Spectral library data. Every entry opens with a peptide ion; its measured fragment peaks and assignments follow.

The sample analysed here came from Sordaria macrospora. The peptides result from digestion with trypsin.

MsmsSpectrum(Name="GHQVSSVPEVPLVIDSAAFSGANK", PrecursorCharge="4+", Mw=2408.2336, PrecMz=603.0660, mz=[183.149,195.088,199.108,211.144,227.102,229.118,244.129,261.156,298.140,298.177,310.212,323.146,326.170,343.198,389.213,422.215,423.296,476.247,509.247,536.308,538.324,560.258,578.267,596.278,607.364,623.315,635.377,659.322,677.336,694.350,695.349,765.390,852.420,921.437,967.449,1020.512,1080.529,1179.591,1389.718,1390.753], intensity=[24,18,11,45,66,13,8,15,11,8,38,21,43,15,30,23,7,64,12,20,18,20,37,29,11,72,65,8,75,59,100,19,33,25,44,16,23,15,13,15], label=["internal PL-CO","b2","internal PE-CO","internal PL","internal PE","internal EV","y2-NH3","y2","","","internal VPL","b3","internal VPE","","y4","b4","internal PLVI","y5","b5","internal PEVPL","internal PLVID","","b6-H2O","b6","","y6","internal PEVPLV","","b7-H2O","y7","b7","y8","y9","b9","y10","b10","y11","y12","",""])
Probability correct: 0.99